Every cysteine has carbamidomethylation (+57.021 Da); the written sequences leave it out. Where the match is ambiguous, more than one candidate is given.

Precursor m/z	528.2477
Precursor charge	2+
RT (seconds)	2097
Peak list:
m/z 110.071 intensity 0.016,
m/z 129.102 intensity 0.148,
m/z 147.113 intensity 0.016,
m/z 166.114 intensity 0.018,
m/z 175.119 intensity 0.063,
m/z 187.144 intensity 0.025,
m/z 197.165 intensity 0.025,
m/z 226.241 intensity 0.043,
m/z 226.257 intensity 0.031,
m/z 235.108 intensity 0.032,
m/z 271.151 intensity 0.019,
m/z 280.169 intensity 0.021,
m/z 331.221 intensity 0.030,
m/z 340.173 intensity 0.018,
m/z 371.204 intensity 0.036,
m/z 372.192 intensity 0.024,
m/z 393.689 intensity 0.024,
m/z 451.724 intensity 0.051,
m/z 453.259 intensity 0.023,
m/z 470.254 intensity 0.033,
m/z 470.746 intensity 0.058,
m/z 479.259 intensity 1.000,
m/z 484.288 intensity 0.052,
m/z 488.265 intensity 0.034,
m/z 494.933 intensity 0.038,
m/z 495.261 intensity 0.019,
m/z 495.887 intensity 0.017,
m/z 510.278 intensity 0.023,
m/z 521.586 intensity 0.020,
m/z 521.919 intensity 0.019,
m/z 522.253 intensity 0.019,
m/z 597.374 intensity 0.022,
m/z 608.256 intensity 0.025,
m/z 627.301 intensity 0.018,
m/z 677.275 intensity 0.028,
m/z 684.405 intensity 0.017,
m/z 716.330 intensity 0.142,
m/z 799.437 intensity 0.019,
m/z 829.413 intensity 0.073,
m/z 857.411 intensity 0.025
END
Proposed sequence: KIGS(+79.97)MFHR
Assignment confidence: 0.90
PTMs: phosphorylation on S4
Molecular formula: C43H71N14O13PS
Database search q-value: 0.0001
Order not shown by the fragments: K1-H7
Ion assignments: 175.119: y1 | 716.330: y6-98 | 829.413: y7-98 | 479.259: precursor-98^2 | 110.071: imm(H)

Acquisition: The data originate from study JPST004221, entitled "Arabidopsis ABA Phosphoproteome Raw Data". Sample: Arabidopsis thaliana. Conditions of this sample: strain: Col-0; genotype: wild type; material: shoot; treatment: abscisic acid (ABA); dose: 50 µM; time: 90 min; extract: phosphopeptide enrichment (HAMMOC). Peptides were produced with trypsin as the protease. Instrument: Q Exactive; fragmentation: HCD.